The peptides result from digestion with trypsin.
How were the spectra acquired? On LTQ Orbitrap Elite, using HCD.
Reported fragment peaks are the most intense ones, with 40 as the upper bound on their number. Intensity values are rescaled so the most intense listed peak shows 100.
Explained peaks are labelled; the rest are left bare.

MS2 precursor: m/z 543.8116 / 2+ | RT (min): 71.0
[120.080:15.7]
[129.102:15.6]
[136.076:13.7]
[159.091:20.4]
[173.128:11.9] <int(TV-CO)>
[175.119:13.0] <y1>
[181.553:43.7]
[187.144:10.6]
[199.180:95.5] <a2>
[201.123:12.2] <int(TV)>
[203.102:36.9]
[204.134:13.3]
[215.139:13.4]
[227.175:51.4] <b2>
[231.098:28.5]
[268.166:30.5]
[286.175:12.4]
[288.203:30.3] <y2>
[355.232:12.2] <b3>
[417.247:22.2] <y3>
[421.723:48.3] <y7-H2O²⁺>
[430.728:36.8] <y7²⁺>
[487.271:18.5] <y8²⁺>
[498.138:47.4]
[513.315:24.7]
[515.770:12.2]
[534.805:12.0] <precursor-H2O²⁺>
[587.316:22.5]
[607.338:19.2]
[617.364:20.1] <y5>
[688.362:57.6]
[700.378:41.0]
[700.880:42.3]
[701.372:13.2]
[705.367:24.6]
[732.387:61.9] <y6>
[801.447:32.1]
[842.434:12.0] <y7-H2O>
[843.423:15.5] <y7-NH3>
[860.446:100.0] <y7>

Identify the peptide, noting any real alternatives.
LLQDTVELR
Estimated probability: 0.99